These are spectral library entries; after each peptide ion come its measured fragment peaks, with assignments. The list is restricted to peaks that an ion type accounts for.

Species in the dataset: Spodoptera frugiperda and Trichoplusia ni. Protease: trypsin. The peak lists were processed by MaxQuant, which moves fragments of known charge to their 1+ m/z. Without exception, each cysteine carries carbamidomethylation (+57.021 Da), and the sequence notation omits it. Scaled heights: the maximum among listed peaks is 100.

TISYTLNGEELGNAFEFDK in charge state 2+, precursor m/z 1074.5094
- (120.08 24) (immonium F)
- (129.10 23) (y1-H2O)
- (130.09 14) (y1-NH3)
- (136.08 34) (immonium Y)
- (143.12 6) (internal LG-CO)
- (147.11 27) (y1)
- (171.11 8) (internal LG)
- (172.07 8) (internal NG)
- (187.14 100) (a2)
- (197.13 10) (b2-H2O)
- (201.12 8) (internal IS)
- (215.14 53) (b2)
- (223.11 23) (internal SY-CO)
- (228.13 7) (internal LN)
- (237.12 6) (internal YT-CO)
- (243.11 5) (internal GNA)
- (247.11 6) (internal YT-H2O)
- (251.10 22) (internal SY)
- (262.14 24) (y2)
- (265.12 10) (internal YT)
- (277.12 9) (internal FE)
- (284.16 39) (b3-H2O)
- (301.11 5) (internal NGE)
- (302.17 20) (b3)
- (334.14 37) (internal SYT-H2O)
- (352.15 21) (internal SYT)
- (409.21 34) (y3)
- (447.22 19) (b4-H2O)
- (520.24 13) (y4-H2O)
- (538.25 19) (y4)
- (548.27 9) (b5-H2O)
- (685.32 32) (y5)
- (756.36 27) (y6)
- (870.40 12) (y7)
- (927.42 46) (y8)
- (1040.51 27) (y9)
- (1169.55 19) (y10)
- (1355.61 28) (y12)
- (1452.63 6) (y13-NH3)
- (1469.65 26) (y13)
- (1582.75 13) (y14)
Est. probability: 0.99

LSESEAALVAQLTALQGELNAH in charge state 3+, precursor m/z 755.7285
- (110.07 27) (immonium H)
- (156.08 94) (y1)
- (157.13 15) (internal AL-CO)
- (171.11 23) (internal VA)
- (173.09 13) (internal TA)
- (173.13 17) (a2)
- (183.11 17) (b2-H2O)
- (185.13 16) (internal AL)
- (199.07 16) (internal SE-H2O)
- (200.10 46) (internal AQ)
- (201.12 25) (b2)
- (217.08 18) (internal SE)
- (227.11 32) (y2)
- (228.13 13) (internal LN)
- (242.15 25) (internal QL)
- (270.11 14) (internal SEA-H2O)
- (288.12 19) (internal SEA)
- (299.17 19) (internal VAQ)
- (312.15 25) (b3-H2O)
- (341.16 49) (y3)
- (359.16 13) (internal SEAA)
- (454.24 49) (y4)
- (583.28 15) (y5)
- (640.30 100) (y6)
- (670.30 32) (b7-H2O)
- (688.31 31) (b7)
- (751.33 61) (y7-NH3)
- (783.39 20) (b8-H2O)
- (801.40 34) (b8)
- (881.45 62) (y8)
- (900.47 48) (b9)
- (952.49 40) (y9)
- (1053.53 44) (y10)
- (1099.58 64) (b11)
- (1166.62 16) (y11)
Est. probability: 0.99

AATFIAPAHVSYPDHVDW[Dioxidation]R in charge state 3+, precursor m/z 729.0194
- (110.07 100) (immonium H)
- (115.09 28) (a2)
- (120.08 78) (immonium F)
- (136.08 57) (immonium Y)
- (141.10 13) (internal AP-CO)
- (143.08 33) (b2)
- (157.13 15) (internal IA-CO)
- (169.10 12) (internal AP)
- (175.12 38) (y1)
- (185.13 14) (internal IA)
- (209.14 22) (internal HV-CO)
- (221.13 47) (internal TF-CO)
- (226.12 49) (b3-H2O)
- (237.14 19) (internal HV)
- (244.13 42) (b3)
- (249.12 40) (internal TF)
- (306.16 46) (internal PAH)
- (362.21 21) (internal TFI)
- (373.19 32) (b4-H2O)
- (376.16 15) (y2-NH3)
- (393.19 61) (y2)
- (405.23 17) (internal PAHV)
- (508.22 13) (y3)
- (607.29 18) (y4)
- (744.34 73) (y5)
- (805.87 13) (y13 2+)
- (956.42 73) (y7)
- (1119.48 20) (y8)
- (1206.52 88) (y9)
- (1305.59 45) (y10)
- (1442.65 36) (y11)
- (1681.76 25) (y14)
Est. probability: 0.90

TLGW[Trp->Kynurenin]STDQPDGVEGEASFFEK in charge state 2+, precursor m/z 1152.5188
- (120.08 16) (immonium F)
- (129.10 11) (y1-H2O)
- (130.09 9) (y1-NH3)
- (147.11 16) (y1)
- (171.08 6) (internal ST-H2O)
- (171.11 5) (internal LG)
- (187.14 100) (a2)
- (189.09 9) (internal ST)
- (215.14 48) (b2)
- (220.11 20) (internal GW[Trp->Kynurenin]-CO)
- (244.09 11) (internal DQ)
- (248.10 35) (internal GW[Trp->Kynurenin])
- (258.14 17) (y2-H2O)
- (270.11 7) (internal PDG)
- (272.12 6) (internal DGV)
- (272.16 7) (b3)
- (276.16 16) (y2)
- (317.12 12) (internal GW[Trp->Kynurenin]S-H2O)
- (327.13 5) (internal TDQ-H2O)
- (335.13 9) (internal GW[Trp->Kynurenin]S)
- (345.14 9) (internal TDQ)
- (361.19 16) (internal LGW[Trp->Kynurenin])
- (369.18 8) (internal PDGV)
- (423.22 32) (y3)
- (432.17 7) (internal STDQ)
- (462.24 17) (b4)
- (531.26 6) (b5-H2O)
- (570.29 25) (y4)
- (657.32 32) (y5)
- (728.36 35) (y6)
- (747.33 5) (b7-H2O)
- (765.34 10) (b7)
- (893.39 5) (b8)
- (914.42 38) (y8)
- (1025.46 10) (y9-H2O)
- (1043.47 35) (y9)
- (1142.54 5) (y10)
- (1199.56 38) (y11)
- (1314.59 9) (y12)
- (1393.62 13) (y13-H2O)
- (1411.64 100) (y13)
- (1522.67 22) (y14-NH3)
- (1842.80 6) (y17)
Est. probability: 0.90